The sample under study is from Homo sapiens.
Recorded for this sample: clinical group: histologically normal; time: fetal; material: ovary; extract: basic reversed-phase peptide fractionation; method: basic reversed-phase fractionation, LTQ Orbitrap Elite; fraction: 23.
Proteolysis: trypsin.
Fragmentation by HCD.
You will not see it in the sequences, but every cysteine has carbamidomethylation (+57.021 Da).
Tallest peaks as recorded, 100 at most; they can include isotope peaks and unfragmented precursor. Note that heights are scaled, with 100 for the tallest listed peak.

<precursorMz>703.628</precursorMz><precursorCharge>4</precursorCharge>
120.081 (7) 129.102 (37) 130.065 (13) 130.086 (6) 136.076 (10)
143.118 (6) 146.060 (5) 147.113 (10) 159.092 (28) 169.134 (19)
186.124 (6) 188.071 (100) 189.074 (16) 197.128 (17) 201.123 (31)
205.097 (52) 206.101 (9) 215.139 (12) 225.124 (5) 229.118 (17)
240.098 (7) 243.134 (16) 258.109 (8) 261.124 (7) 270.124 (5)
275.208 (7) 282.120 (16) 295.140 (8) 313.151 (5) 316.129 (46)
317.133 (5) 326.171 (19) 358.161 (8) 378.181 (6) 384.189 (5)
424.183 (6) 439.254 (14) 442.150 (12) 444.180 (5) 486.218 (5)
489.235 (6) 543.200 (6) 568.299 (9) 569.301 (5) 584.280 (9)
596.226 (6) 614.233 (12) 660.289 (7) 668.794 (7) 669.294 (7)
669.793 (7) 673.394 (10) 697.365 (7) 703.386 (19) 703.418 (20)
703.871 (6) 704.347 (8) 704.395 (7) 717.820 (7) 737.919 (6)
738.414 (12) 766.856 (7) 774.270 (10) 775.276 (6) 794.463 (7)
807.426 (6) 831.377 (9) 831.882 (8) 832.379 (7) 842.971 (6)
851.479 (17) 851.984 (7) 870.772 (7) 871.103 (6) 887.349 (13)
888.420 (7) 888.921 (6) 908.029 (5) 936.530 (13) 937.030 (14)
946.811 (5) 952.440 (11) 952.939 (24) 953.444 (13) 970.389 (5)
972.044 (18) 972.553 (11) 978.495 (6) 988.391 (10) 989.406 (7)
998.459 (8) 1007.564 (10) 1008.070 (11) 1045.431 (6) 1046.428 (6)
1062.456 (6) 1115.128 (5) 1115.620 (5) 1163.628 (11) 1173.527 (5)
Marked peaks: 147.113 y1, 275.208 y2, 197.128 y5+++, 673.394 y12++, 737.919 y13++, 794.463 y14++, 851.479 y15++, 908.029 y16++, 936.530 y17++, 972.044 y18++, 1007.564 y19++, 1115.128 y21++, 1163.628 y22++, 229.118 b2, 358.161 b3, 486.218 b4, 129.102 y1-H2O, 130.086 y1-NH3, 842.971 y15-NH3++, 201.123 a2, 295.140 QPS-H2O internal, 313.151 QPS internal, 384.189 PSQA internal, 851.984 y15++ M+1, 937.030 y17++ M+1, 972.553 y18++ M+1, 1008.070 y19++ M+1, 1115.620 y21++ M+1
Peptide call: DLEQPSQAAGINLEIIRSEASSNLKK
Probability: 99%
Calculated mass: 2810.4774 Da
Intensity explained: 28%